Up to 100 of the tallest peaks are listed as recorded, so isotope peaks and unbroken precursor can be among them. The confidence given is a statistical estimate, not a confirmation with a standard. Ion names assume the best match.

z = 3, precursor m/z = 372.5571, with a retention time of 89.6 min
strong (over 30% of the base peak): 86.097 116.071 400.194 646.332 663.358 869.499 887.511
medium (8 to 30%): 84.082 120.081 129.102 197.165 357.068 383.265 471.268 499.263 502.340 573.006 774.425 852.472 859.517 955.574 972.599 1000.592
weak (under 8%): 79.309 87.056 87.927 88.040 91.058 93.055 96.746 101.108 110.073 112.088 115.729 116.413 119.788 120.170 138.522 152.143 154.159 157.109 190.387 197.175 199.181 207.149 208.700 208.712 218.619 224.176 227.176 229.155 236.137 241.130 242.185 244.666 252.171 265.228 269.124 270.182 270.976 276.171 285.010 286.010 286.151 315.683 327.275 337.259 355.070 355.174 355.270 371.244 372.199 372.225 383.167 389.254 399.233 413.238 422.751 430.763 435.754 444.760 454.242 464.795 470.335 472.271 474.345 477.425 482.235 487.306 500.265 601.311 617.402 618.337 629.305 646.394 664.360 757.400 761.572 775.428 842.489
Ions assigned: immonium K-NH3 = 84.082, immonium L/I = 86.097, immonium N = 87.056, immonium K = 101.108, immonium R-NH3 = 112.088, y1 = 116.071, immonium F = 120.081, int. LL-CO = 199.181, int. LL = 227.176, y2 = 229.155, b4-H2O^2+ = 241.130, int. KL = 242.185, b2-NH3 = 269.124, int. FK = 276.171, b2 = 286.151, int. KLL = 355.270, b3-NH3 = 383.167, int. FKL = 389.254, b3 = 400.194, y4 = 470.335, a4 = 471.268, a4 M+1 = 472.271, b4-NH3 = 482.235, b4 = 499.263, b4 M+1 = 500.265, int. FKLL = 502.340, y5 = 617.402, a5 = 618.337, b5-NH3 = 629.305, b5 = 646.332, b6-NH3 = 757.400, b6 = 774.425, b6 M+1 = 775.428, a7 = 859.517, b7-H2O = 869.499, b7 = 887.511, a8 = 972.599, b8 = 1000.592
Proposed sequence: RENVFKLLP (0.99)
Modified residues: none
Calculated monoisotopic mass: 1114.6499 Da
Mass error: -0.4 ppm
Matched intensity: 73%
Bonds covered: 7 of 8
Protein match: Acidic leucine-rich nuclear phosphoprotein 32 family member A (ANP32A, P39687)
Stretches of unproven order: R1-E2

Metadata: The sample comes from Homo sapiens. Experimental condition: material: ovarian tumor tissue; clinical group: high-grade serous ovarian carcinoma; extract: MHC class I immunoprecipitated peptides (W6/32). Prep note: protease digestion skipped. The measurements were made on Q Exactive HF.